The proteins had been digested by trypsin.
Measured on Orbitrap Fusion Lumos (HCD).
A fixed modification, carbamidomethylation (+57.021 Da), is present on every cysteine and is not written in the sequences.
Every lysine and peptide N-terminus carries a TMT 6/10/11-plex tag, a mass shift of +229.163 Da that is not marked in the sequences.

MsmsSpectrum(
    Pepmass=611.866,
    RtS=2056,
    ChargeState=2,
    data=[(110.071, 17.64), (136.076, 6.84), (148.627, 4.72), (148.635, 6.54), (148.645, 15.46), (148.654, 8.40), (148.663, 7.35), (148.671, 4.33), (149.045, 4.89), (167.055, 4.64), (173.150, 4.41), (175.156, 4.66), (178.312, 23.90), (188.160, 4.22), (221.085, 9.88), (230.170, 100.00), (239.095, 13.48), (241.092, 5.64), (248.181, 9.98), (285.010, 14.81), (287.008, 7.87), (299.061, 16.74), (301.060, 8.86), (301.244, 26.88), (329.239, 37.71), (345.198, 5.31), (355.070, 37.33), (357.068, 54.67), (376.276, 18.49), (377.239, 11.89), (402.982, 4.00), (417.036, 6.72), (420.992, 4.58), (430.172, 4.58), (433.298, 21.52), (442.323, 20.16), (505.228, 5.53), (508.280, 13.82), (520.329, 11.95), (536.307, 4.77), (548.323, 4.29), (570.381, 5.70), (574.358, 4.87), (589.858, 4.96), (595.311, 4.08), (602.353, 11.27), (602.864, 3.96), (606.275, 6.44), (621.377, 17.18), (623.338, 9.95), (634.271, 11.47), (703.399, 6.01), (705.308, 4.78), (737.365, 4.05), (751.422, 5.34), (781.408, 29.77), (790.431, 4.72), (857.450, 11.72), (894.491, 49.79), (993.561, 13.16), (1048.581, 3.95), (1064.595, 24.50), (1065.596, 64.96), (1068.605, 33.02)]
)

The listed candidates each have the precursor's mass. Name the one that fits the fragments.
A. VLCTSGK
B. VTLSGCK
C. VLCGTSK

A, namely VLCTSGK. Matched b and y ions: 11 for A, 4 for B and 7 for C.

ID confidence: very strong
Matched peaks:
y1 376.276
y2 433.298
y3 520.329
y4 621.377
y5 781.408
y6 894.491
b1 329.239
b2 442.323
b3 602.353
b4 703.399
b5 790.431
a1 301.244
a3 574.358
parent-H2O++ 602.864
intact tag 230.170